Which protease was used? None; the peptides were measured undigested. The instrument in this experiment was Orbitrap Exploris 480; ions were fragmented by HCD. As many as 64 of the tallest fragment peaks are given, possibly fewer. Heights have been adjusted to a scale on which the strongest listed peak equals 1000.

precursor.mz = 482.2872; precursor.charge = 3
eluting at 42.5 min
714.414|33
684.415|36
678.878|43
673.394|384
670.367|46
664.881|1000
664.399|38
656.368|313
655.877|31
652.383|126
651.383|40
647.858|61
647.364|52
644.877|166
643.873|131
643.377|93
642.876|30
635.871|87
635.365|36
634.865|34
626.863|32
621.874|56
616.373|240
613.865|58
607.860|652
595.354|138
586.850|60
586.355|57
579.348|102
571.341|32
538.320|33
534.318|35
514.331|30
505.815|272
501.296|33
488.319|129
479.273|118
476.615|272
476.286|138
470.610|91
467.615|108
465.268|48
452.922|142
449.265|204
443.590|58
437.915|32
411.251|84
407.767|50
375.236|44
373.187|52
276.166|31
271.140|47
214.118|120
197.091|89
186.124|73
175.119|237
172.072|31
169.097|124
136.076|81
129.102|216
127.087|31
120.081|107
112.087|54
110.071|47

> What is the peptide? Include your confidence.
1. VNGFGRIGRLVTR - 0.99

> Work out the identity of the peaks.
175.119 (y1); 276.166 (y2); 375.236 (y3); 488.319 (y4); 407.767 (y7++); 514.331 (y9++); 616.373 (y11++); 411.251 (y11+++); 673.394 (y12++); 449.265 (y12+++); 214.118 (b2); 271.140 (b3); 479.273 (b9++); 635.871 (b12++); 684.415 (y6-NH3); 505.815 (y9-NH3++); 579.348 (y10-NH3++); 607.860 (y11-NH3++); 664.881 (y12-NH3++); 197.091 (b2-NH3); 626.863 (b12-H2O++); 186.124 (a2); 476.286 (prec-H2O+++); 476.615 (prec-NH3+++); 172.072 (internal-NG); 112.087 (immonium R-NH3); 120.081 (immonium F)